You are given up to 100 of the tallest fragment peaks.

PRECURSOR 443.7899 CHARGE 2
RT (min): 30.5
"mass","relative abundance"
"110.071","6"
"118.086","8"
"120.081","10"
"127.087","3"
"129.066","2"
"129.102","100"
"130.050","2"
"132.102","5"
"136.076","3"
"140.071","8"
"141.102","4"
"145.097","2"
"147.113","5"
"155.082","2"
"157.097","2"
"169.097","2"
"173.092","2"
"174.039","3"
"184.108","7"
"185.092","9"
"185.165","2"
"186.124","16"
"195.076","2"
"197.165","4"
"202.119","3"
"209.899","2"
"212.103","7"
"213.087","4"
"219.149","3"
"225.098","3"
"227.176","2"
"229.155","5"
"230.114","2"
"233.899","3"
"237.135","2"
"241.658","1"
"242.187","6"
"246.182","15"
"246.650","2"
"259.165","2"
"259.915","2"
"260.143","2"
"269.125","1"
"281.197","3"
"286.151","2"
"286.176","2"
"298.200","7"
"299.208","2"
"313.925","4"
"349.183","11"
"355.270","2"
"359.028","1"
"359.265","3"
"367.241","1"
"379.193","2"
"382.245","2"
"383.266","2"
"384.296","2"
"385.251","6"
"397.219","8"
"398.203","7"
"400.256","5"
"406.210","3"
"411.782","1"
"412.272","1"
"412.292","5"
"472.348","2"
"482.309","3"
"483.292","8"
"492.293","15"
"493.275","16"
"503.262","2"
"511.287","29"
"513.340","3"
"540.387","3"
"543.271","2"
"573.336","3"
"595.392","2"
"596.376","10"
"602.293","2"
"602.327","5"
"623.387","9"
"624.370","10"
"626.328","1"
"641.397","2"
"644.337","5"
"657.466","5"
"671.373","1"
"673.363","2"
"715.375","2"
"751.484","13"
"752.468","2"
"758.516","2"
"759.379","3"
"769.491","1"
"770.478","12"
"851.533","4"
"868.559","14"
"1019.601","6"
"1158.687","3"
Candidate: QTGKILKV [firm, 99%]
Theoretical neutral mass: 885.5648 Da
Mass error: +0.6 ppm
Backbone bonds with an ion: 6 of 7
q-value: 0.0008
Protein: Arginine--tRNA ligase, cytoplasmic (RARS1, P54136)
Location: 623-630
Measured neutral mass: 885.565 Da
Stretches of unproven order: G3-K4
Peak labels:
118.09	y1
202.12	a2
212.10	b2-H2O
213.09	b2-NH3
229.16	y2-NH3
230.11	b2
246.18	y2
269.13	b3-H2O
299.21	int(GKI)
355.27	int(KIL)
359.27	y3
385.25	b7++
397.22	b4-H2O
398.20	b4-NH3
400.26	int(TGKI)
412.29	int(GKIL)
472.35	y4
511.29	b5-NH3
623.39	b6-H2O
624.37	b6-NH3
641.40	b6
657.47	y6
751.48	b7-H2O
752.47	b7-NH3
758.52	y7
769.49	b7

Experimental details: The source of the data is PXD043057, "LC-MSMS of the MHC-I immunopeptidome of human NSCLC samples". Derived from Homo sapiens. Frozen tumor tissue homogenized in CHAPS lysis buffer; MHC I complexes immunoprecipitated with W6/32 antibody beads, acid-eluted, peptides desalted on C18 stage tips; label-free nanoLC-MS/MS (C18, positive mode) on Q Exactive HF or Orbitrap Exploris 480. Recorded for this sample: material: lung tumor tissue; clinical group: non-small cell lung carcinoma; extract: MHC class I immunoprecipitation (W6/32), eluted peptides. Digestion enzyme: none used.